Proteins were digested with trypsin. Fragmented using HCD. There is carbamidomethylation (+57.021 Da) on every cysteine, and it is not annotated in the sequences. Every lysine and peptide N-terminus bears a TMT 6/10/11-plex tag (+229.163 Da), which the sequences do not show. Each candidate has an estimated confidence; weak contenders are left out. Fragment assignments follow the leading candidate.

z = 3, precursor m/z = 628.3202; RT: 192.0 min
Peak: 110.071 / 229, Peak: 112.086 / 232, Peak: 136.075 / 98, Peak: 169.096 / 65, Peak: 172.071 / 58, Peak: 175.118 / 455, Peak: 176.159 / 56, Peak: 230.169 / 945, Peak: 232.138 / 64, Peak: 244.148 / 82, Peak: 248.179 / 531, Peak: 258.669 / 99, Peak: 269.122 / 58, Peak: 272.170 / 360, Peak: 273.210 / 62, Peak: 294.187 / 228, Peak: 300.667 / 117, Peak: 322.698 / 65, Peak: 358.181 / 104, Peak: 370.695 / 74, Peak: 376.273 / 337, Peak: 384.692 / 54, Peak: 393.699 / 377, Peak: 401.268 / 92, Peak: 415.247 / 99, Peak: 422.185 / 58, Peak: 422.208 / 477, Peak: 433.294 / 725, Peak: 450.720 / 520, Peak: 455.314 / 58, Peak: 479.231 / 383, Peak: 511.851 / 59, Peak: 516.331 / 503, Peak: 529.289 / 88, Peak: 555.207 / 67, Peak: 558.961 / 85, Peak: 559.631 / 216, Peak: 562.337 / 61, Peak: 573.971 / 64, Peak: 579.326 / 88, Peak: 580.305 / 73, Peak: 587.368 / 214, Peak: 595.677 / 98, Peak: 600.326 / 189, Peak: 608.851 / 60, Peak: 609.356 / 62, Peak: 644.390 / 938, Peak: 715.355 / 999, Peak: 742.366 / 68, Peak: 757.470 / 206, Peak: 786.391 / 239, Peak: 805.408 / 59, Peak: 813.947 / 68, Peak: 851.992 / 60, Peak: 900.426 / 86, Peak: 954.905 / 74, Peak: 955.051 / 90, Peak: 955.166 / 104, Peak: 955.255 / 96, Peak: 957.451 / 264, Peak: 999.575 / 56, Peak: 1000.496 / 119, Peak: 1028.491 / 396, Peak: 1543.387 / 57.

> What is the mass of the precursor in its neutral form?
The value is 1881.939 Da, the product of (m/z − 1.00728) and 3.

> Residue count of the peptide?
Peptide length = 18 residues.

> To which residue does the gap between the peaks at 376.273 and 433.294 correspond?
Taking the difference yields 57.021, in agreement with glycine (G), residue mass 57.021.

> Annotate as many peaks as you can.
[(376.273, "y1"), (433.294, "y2"), (742.366, "y5"), (415.247, "b3"), (529.289, "b5"), (600.326, "b6"), (715.355, "b7"), (786.391, "b8"), (900.426, "b10"), (957.451, "b11"), (1028.491, "b12"), (516.331, "y3-H3PO4"), (258.669, "y3-H3PO4²⁺"), (587.368, "y4-H3PO4"), (294.187, "y4-H3PO4²⁺"), (644.390, "y5-H3PO4"), (322.698, "y5-H3PO4²⁺"), (757.470, "y6-H3PO4"), (999.575, "y10-H3PO4"), (1000.496, "a12"), (172.071, "int(GGG)"), (230.169, "intact tag")]

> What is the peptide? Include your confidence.
GGAGGADAGGGALGAT(ph)GK
Confidence: 99%
Not ruled out: none

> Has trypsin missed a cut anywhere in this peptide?
It has none.

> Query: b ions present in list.
b3, b5, b6, b7, b8, b10, b11 and b12.